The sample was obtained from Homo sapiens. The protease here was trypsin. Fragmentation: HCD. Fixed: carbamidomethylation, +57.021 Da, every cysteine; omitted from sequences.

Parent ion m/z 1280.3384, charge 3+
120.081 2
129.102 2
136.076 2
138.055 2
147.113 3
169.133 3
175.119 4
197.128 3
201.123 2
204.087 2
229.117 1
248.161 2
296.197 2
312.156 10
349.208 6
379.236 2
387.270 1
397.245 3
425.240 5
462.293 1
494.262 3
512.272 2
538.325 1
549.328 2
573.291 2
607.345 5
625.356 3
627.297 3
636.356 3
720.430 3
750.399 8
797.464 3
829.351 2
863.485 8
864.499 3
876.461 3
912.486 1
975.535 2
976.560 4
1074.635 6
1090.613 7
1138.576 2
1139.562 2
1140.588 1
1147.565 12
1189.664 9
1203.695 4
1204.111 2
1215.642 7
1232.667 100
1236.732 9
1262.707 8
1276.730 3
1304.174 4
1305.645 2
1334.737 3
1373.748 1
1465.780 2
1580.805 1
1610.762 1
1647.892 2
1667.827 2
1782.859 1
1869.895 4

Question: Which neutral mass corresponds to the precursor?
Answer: Computed: 3837.993 Da. Method: (m/z − 1.00728) × 3.

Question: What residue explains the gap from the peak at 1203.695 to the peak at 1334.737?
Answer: Between the peaks lies a gap of 131.042, matching methionine (M), for which the residue mass is 131.040.

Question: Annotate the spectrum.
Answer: 147.11 y1 +K; 248.16 y2 +T; 349.21 y3 +T; 462.29 y4 +I; 549.33 y5 +S; 636.36 y6 +S; 750.40 y7 +N; 863.49 y8 +I; 976.56 y9 +I; 1090.61 y10 +N; 1203.70 y11 +L; 1334.74 y12 +M; 1465.78 y13 +M; 1580.81 y14 +D; 1667.83 y15 +S; 1782.86 y16 +D; 1869.90 y17 +S; 1147.57 y21(2+); 1204.11 y22(2+) +I; 1304.17 y24(2+) +IS; 1232.67 b11; 129.10 y1-H2O; 169.13 PV-CO internal; 197.13 PV internal; 201.12 IS internal; 229.12 LD internal; 312.16 PVD internal; 397.25 SIPV internal; 425.24 IPVD internal; 512.27 PVDIS internal; 627.30 PVDISD internal

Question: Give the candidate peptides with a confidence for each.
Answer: ALDDM(+15.99)ISTLKKISIPVDISDSDMMLNIINSSITTK
P(correct): 0.99

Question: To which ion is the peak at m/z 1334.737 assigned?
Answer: m/z 1334.737 = y12; the last 12 residues (MLNIINSSITTK), charge 1+.

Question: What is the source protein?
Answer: T-complex protein 1 subunit gamma (CCT3, P49368), residues 129 to 163.

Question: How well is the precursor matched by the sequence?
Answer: The calculated m/z is 1280.3295, so the error is +7.0 ppm.

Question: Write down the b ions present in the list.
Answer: b11.